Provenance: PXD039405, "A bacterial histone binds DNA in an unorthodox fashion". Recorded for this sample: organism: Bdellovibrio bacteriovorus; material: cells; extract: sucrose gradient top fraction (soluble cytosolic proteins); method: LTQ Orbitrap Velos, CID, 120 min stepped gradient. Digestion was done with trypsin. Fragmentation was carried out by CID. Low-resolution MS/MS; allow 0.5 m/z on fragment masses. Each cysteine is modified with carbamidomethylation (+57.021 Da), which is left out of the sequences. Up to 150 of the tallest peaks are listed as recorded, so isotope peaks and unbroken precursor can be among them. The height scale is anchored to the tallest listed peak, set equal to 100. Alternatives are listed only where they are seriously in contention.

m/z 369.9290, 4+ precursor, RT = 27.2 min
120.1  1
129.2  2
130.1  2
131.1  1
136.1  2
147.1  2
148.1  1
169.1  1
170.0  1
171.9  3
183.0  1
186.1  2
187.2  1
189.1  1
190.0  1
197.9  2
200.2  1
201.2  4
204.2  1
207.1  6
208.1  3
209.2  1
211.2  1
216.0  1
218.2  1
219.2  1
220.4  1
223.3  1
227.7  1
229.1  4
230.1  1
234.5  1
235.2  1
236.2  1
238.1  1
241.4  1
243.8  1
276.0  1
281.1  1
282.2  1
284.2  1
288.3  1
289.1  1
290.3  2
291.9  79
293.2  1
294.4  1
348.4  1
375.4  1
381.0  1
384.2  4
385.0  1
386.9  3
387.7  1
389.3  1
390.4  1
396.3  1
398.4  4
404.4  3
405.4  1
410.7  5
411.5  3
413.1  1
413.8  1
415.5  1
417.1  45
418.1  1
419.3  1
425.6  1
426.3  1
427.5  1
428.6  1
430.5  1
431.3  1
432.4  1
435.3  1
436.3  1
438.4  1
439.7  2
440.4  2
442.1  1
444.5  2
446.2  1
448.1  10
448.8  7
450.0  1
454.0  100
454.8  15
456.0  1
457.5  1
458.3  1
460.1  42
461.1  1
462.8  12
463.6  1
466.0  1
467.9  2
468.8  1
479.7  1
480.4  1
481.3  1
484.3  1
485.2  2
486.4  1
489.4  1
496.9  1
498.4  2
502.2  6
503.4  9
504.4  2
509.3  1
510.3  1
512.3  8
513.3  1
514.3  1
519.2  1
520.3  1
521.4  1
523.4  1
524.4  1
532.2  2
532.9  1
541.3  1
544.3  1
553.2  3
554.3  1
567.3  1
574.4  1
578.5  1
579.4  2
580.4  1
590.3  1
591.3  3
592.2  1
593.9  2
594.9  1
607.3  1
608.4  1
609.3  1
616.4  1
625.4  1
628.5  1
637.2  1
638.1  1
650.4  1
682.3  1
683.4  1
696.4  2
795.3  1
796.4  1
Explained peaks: 147.1 = y1 +K, 454.0 = y4 +YSG, 553.2 = y5 +V, 467.9 = y8²⁺ +DHE, 417.1 = y11³⁺ +GKE, 460.1 = y12³⁺ +E, 229.1 = b2 +VE, 398.4 = b7²⁺, 462.8 = b8²⁺ +E, 512.3 = b9²⁺ +V, 593.9 = b10²⁺ +Y, 503.4 = b9-H2O²⁺, 201.2 = a2, 136.1 = imm(Y), 554.3 = y5 isotope
Candidate peptides:
* VEGKEDHEVYSGK (99%)
Modified residues: none
Chemical formula: C63H97N17O24
Precursor error: -1.6 ppm
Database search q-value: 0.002
Protein match: Copper-containing nitrite reductase (B9G79_06270, A0A1Z3N6X4)
Observed mass: 1475.687 Da
Stretches of unproven order: G3-E5, D6-H7, S11-G12